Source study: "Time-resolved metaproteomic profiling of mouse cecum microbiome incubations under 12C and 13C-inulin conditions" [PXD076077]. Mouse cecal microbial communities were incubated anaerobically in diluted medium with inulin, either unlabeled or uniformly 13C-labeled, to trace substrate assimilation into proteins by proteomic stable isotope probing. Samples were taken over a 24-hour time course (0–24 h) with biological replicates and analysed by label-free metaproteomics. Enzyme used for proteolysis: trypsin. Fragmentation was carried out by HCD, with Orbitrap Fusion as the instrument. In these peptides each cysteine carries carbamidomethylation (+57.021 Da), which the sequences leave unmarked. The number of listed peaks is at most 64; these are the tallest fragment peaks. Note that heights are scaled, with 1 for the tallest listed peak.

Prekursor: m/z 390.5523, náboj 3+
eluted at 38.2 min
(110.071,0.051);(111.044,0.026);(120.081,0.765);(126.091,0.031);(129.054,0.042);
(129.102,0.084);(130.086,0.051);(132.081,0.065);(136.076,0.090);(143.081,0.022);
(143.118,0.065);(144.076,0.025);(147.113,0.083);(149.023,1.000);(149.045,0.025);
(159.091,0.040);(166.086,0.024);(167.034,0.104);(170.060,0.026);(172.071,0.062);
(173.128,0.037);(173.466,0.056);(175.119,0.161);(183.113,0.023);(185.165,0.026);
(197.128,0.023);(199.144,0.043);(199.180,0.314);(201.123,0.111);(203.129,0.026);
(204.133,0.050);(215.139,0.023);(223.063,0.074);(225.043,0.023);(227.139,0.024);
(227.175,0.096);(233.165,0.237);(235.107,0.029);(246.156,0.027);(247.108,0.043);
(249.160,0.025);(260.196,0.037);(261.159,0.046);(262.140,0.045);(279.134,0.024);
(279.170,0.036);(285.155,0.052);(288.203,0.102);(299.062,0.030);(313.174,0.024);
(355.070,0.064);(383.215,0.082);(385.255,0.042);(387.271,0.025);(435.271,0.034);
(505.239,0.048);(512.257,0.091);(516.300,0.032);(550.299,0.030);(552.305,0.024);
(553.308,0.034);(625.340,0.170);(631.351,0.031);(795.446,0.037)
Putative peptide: FLNGILEHAR
Estimated confidence: 99%
Mods: none
Explained intensity: 33%
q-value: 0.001
Precursor neutral mass: 1168.635 Da
Order not shown by the fragments: F1-L2, G4-I5
Assignments: 120.081: immonium F, 233.165: a2, 625.340: y5, 175.119: y1, 512.257: y4, 383.215: y3, 285.155: LNG internal, 110.071: immonium H, 261.159: b2, 795.446: y7, 246.156: y2, 313.174: y5^2